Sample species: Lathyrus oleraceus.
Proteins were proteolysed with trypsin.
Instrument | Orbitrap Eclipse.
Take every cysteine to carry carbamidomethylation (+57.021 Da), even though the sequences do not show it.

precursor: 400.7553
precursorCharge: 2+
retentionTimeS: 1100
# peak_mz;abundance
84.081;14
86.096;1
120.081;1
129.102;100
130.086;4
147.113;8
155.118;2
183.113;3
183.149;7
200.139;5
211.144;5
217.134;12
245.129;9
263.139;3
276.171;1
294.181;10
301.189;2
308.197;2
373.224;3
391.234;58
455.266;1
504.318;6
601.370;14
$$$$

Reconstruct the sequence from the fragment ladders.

With m/z 400.7553 and charge 2+, the precursor has a neutral mass of 799.496 Da.

With water plus a proton (19.018) as the starting point, the y ladder from the C-terminus reads:
y1 147.113: +128.095 = K
y2 294.181: +147.068 = F
y3 391.234: +97.053 = P
y4 504.318: +113.084 = L/I
y5 601.370: +97.052 = P
From the last y ion to the intact peptide (MH+): 199.13 = tentatively A + K, order unknown

That gives (199.13 Da)PLPFK; these steps do not settle the rest. L = Leu or Ile.

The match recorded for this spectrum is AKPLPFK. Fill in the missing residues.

Gap 199.13 -> AK (199.132)
Total: 799.496 Da calculated, 799.496 Da from the precursor.

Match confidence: 99%
Fragment matches: 147.113: y1 | 294.181: y2 | 391.234: y3 | 504.318: y4 | 601.370: y5 | 301.189: y5²⁺ | 200.139: b2 | 129.102: y1-H2O | 130.086: y1-NH3 | 276.171: y2-H2O | 373.224: y3-H2O | 183.113: b2-NH3 | 183.149: internal PL-CO | 211.144: internal PL | 217.134: internal PF-CO | 245.129: internal PF | 308.197: internal PLP | 455.266: internal PLPF | 84.081: immonium K-NH3 | 86.096: immonium L/I | 120.081: immonium F